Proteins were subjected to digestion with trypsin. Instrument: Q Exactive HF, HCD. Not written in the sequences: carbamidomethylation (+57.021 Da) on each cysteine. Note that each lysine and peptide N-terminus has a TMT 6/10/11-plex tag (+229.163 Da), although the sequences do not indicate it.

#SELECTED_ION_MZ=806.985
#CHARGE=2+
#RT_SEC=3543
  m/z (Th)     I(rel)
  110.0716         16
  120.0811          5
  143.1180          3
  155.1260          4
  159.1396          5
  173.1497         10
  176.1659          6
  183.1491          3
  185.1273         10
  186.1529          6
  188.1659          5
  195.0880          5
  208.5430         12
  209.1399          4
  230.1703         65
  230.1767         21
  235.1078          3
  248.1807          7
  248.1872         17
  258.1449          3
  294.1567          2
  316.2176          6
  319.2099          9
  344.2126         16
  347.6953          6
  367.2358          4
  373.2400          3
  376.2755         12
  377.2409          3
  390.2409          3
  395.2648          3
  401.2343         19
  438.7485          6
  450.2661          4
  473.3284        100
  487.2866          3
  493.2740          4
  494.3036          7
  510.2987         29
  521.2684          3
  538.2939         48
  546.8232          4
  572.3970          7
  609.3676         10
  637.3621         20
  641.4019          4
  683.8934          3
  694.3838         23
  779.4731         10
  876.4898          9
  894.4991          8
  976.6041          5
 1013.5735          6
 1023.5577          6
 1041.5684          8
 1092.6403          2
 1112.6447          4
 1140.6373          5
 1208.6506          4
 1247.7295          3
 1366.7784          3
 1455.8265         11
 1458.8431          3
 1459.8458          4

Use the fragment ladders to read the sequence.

The 2+ precursor ion, m/z 806.985, has neutral mass 1611.955 Da.

Reading from the C-terminal end, the y series starts at water plus a proton (19.018):
y1 376.2755: +357.2577 = K(+229.16)
y2 473.3284: +97.0529 = P
y3 572.3970: +99.0686 = V
y ion 976.6041: +404.2071 = a gap, left open
What is left from the last y ion to MH+: 636.36 = a gap, left open

b series from the N-terminal end, starting value H+ (1.007):
b1 344.2126: +343.2053 = N with the terminal +229.16
b2 401.2343: +57.0217 = G
b3 538.2939: +137.0596 = H
b4 637.3621: +99.0682 = V
b5 694.3838: +57.0217 = G
b7 894.4991: +200.1153 = a gap (could be L/I + S, or T + V, in either order)
b8 1041.5684: +147.0693 = F
b9 1140.6373: +99.0689 = V
Last b -> MH+ - H2O (whole peptide): 454.31 = a gap (could be K(+229.16) + P, in either order)

So far the sequence reads NGHVG[gap 200.1153]FVPK, with masses in place of the unread parts.

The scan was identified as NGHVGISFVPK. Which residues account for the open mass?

200.1153: IS, 200.116 by calculation
The whole peptide comes to 1611.950 Da, against 1611.955 measured.

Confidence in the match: 0.99
Fragment assignments: {"110.0716": "imm. H", "120.0811": "imm. F", "195.0880": "int GH", "230.1703": "whole tag", "235.1078": "int SF", "258.1449": "int GIS", "294.1567": "int GHV", "316.2176": "a1", "344.2126": "b1", "347.6953": "b5^2+", "373.2400": "a2", "376.2755": "y1", "401.2343": "b2", "438.7485": "b7-18^2+", "473.3284": "y2", "510.2987": "a3", "521.2684": "b3-17", "538.2939": "b3", "572.3970": "y3", "609.3676": "a4", "637.3621": "b4", "694.3838": "b5", "876.4898": "b7-18", "894.4991": "b7", "976.6041": "y7", "1013.5735": "a8", "1023.5577": "b8-18", "1041.5684": "b8", "1112.6447": "a9", "1140.6373": "b9"}